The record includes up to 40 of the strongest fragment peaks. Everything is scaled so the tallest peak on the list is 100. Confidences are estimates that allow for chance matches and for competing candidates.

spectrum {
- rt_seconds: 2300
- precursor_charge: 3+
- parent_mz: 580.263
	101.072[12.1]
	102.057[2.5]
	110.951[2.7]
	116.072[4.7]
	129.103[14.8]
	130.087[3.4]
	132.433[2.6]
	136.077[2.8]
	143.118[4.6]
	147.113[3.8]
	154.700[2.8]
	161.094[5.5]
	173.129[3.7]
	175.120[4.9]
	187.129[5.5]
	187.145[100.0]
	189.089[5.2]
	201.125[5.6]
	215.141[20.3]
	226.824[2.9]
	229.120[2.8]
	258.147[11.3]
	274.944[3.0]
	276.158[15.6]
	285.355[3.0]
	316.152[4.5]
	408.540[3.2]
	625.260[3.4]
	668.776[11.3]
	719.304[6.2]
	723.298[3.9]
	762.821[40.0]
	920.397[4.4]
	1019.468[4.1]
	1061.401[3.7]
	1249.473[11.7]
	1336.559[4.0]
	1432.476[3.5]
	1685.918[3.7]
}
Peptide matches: {"TLSTSDDVEDREN(deam)EK": "confident, 99%"}
PTMs: deamidation on N13
Molecular formula: C68H111N19O34
Neutral mass: 1737.767 Da
Peaks accounted for: 187.15 is a2 | 762.82 is y13^2+ | 215.14 is b2 | 276.16 is y2 | 129.10 is y1-H2O | 258.15 is y2-H2O | 668.78 is y11^2+ | 719.30 is y12^2+ | 201.13 is internal LS | 161.09 is internal ST-CO | 189.09 is internal ST | 920.40 is y7 | 1019.47 is y8 | 1336.56 is y11 | 723.30 is b13-H2O^2+ | 147.11 is y1 | 173.13 is internal LS-CO | 130.09 is y1-NH3 | 625.26 is y10^2+ | 229.12 is internal VE | 102.06 is E immonium

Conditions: In terms of species, the sample is from Homo sapiens. Recorded for this sample: method: Q Exactive, LC-MS/MS. The digest was prepared with trypsin. Spectra were acquired by HCD fragmentation.